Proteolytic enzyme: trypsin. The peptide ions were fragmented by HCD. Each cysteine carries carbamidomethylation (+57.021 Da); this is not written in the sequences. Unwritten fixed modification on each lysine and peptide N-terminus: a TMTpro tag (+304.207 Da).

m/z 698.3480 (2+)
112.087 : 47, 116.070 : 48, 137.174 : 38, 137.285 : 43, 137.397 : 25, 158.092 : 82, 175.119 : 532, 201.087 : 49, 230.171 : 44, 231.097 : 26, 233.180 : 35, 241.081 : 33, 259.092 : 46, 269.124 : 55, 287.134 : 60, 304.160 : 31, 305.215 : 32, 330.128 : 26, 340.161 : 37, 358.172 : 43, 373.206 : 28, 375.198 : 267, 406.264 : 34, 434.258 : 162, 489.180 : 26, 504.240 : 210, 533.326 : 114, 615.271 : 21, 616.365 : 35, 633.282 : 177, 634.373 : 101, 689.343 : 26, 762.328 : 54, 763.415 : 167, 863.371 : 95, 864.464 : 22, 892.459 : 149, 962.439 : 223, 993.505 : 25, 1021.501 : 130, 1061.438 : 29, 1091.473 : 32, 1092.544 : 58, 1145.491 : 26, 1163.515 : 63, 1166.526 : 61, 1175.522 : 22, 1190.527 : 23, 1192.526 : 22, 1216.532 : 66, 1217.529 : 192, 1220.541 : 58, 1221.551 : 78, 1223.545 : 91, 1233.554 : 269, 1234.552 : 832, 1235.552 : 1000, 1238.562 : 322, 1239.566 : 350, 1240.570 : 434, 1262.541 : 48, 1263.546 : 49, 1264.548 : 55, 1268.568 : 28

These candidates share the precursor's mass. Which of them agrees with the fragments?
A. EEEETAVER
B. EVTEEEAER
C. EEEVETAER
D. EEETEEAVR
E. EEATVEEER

B - EVTEEEAER. For the b and y ions, the match counts are 5 for A, 15 for B, 7 for C, 3 for D and 5 for E.

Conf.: firm
Annotation:
- 175.12: y1 +R
- 304.16: y2 +E
- 375.20: y3 +A
- 504.24: y4 +E
- 633.28: y5 +E
- 762.33: y6 +E
- 863.37: y7 +T
- 962.44: y8 +V
- 434.26: b1 +E
- 533.33: b2 +V
- 634.37: b3 +T
- 763.42: b4 +E
- 892.46: b5 +E
- 1021.50: b6 +E
- 1092.54: b7 +A
- 158.09: y1-NH3
- 287.13: y2-NH3
- 358.17: y3-NH3
- 615.27: y5-H2O
- 616.37: b3-H2O
- 406.26: a1
- 864.46: a5
- 993.51: a6
- 689.34: precursor-H2O++
- 330.13: int EEA
- 489.18: int TEEE
- 112.09: immonium R-NH3
- 305.22: whole tag